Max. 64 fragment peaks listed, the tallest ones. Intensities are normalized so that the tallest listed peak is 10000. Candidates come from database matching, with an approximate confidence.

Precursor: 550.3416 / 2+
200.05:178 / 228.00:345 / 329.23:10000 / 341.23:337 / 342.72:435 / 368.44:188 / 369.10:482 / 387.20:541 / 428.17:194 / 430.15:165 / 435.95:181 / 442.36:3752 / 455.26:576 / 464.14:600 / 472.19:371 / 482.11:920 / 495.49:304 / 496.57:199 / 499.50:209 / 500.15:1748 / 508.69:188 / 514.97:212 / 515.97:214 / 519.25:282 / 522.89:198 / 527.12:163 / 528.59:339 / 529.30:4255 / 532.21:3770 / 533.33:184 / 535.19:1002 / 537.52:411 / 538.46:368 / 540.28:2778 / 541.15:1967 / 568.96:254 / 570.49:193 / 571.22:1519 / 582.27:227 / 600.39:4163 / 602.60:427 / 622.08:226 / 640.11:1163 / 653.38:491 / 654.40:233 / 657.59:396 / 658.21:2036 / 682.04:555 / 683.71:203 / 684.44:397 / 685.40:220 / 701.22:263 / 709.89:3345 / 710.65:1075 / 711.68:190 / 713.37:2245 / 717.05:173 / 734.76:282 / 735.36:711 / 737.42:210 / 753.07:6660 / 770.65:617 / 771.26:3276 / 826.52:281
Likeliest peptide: ATTILASIPGR 99%
Mods: none
Chemical formula: C48H86N14O15
Precursor error: +26.3 ppm
Intensity explained: 51%
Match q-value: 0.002
Observed mass: 1098.669 Da
Matched peaks:
200.05:178 (unknown) / 228.00:345 (unknown) / 329.23:10000 (y3) / 341.23:337 (unknown) / 342.72:435 (unknown) / 368.44:188 (unknown) / 369.10:482 (b4-H2O) / 387.20:541 (b4) / 428.17:194 (unknown) / 430.15:165 (unknown) / 435.95:181 (unknown) / 442.36:3752 (y4) / 455.26:576 (unknown) / 464.14:600 (unknown) / 472.19:371 (unknown) / 482.11:920 (b5-H2O) / 495.49:304 (unknown) / 496.57:199 (unknown) / 499.50:209 (unknown) / 500.15:1748 (b5) / 508.69:188 (unknown) / 514.97:212 (unknown) / 515.97:214 (unknown) / 519.25:282 (unknown) / 522.89:198 (unknown) / 527.12:163 (unknown) / 528.59:339 (unknown) / 529.30:4255 (y5) / 532.21:3770 (unknown) / 533.33:184 (unknown) / 535.19:1002 (unknown) / 537.52:411 (unknown) / 538.46:368 (unknown) / 540.28:2778 (unknown) / 541.15:1967 (unknown) / 568.96:254 (unknown) / 570.49:193 (unknown) / 571.22:1519 (b6) / 582.27:227 (y6-H2O) / 600.39:4163 (y6) / 602.60:427 (unknown) / 622.08:226 (unknown) / 640.11:1163 (unknown) / 653.38:491 (unknown) / 654.40:233 (unknown) / 657.59:396 (unknown) / 658.21:2036 (b7) / 682.04:555 (unknown) / 683.71:203 (unknown) / 684.44:397 (unknown) / 685.40:220 (unknown) / 701.22:263 (unknown) / 709.89:3345 (unknown) / 710.65:1075 (unknown) / 711.68:190 (unknown) / 713.37:2245 (y7) / 717.05:173 (unknown) / 734.76:282 (unknown) / 735.36:711 (unknown) / 737.42:210 (unknown) / 753.07:6660 (unknown) / 770.65:617 (unknown) / 771.26:3276 (b8) / 826.52:281 (y8)

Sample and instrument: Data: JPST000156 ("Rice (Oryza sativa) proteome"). Species of origin: Oryza sativa. The sample: material: undifferentiated cultured cells; extract: tryptic digest; fraction: SCX fraction 5. The digest was prepared with trypsin. The instrument was LTQ Orbitrap. MS2 resolution: low (0.5 m/z tolerance).